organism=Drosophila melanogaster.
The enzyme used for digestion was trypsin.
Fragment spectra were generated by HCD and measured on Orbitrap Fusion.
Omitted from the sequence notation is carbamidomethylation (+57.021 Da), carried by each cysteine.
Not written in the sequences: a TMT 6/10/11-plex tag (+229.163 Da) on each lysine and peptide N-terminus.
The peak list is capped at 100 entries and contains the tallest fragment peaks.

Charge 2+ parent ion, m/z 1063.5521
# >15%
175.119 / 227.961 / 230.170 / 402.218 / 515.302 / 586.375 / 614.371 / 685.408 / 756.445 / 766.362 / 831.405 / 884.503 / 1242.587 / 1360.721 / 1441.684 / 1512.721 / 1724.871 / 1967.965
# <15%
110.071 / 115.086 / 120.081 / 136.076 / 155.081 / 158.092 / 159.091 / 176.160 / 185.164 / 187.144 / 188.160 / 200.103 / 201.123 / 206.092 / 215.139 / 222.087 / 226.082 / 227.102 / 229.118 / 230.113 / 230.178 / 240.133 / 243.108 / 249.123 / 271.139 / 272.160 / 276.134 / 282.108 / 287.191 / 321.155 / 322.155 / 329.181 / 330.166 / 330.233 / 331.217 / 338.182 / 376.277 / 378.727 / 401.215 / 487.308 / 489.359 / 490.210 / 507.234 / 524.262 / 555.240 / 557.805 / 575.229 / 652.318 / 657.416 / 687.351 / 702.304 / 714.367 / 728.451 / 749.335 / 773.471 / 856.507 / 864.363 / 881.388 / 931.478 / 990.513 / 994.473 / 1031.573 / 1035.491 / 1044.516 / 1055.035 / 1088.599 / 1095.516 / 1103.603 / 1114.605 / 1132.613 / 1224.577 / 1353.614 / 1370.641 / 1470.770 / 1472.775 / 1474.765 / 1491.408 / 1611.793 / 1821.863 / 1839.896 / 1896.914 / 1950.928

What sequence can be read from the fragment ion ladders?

The 2+ precursor ion, m/z 1063.5521, has neutral mass 2125.090 Da.

y fragments, read from the C-terminus, starting with one water and one proton (19.018):
y1 175.119: +156.101 = R
y2 338.182: +163.063 = Y
y3 524.262: +186.080 = W
y4 652.318: +128.056 = Q
y5 766.362: +114.044 = N
y6 881.388: +115.026 = D
y7 994.473: +113.085 = L/I
y8 1095.516: +101.043 = T
y9 1242.587: +147.071 = F
y10 1370.641: +128.054 = Q
y11 1441.684: +71.043 = A
y12 1512.721: +71.037 = A
y13 1611.793: +99.072 = V
y14 1724.871: +113.078 = L/I
y15 1839.896: +115.025 = D
Last y ion to whole peptide (MH+): 286.20 = G with the terminal +229.16

Starting from a proton (1.007), the b series reads from the N-terminus:
b1 287.191: +286.184 = G with the terminal +229.16
b2 402.218: +115.027 = D
b3 515.302: +113.084 = L/I
b4 614.371: +99.069 = V
b5 685.408: +71.037 = A
b6 756.445: +71.037 = A
b7 884.503: +128.058 = Q
b8 1031.573: +147.070 = F
b9 1132.613: +101.040 = T
b11 1360.721: +228.108 = a gap consistent with D + L/I, or E + V, or M + P
b12 1474.765: +114.044 = N

The match is GDLVAAQFTLDNQWYR (calculated mass 2125.080 Da). The steps do not tell L from I, so the letters chosen there are not shown by the ladders.

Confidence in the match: very strong
Fragment assignments: y1 at 175.119, y2 at 338.182, y3 at 524.262, y4 at 652.318, y5 at 766.362, y6 at 881.388, y7 at 994.473, y8 at 1095.516, y9 at 1242.587, y10 at 1370.641, y11 at 1441.684, y12 at 1512.721, y13 at 1611.793, y14 at 1724.871, y15 at 1839.896, b1 at 287.191, b2 at 402.218, b3 at 515.302, b4 at 614.371, b5 at 685.408, b6 at 756.445, b7 at 884.503, b8 at 1031.573, b9 at 1132.613, b11 at 1360.721, b12 at 1474.765, y1-NH3 at 158.092, y2-NH3 at 321.155, y3-NH3 at 507.234, y5-NH3 at 749.335, y6-NH3 at 864.363, y9-H2O at 1224.577, y10-NH3 at 1353.614, b9-H2O at 1114.605, a3 at 487.308, a4 at 586.375, a5 at 657.416, a6 at 728.451, a7 at 856.507, precursor-NH3++ at 1055.035, TL-CO internal at 187.144, AQ internal at 200.103, DL-CO internal at 201.123, TL internal at 215.139, DL internal at 229.118, NQ internal at 243.108, FT internal at 249.123, AAQ internal at 271.139, QF internal at 276.134, TLD internal at 330.166, imm. F at 120.081, imm. Y at 136.076, imm. W at 159.091, whole tag at 230.170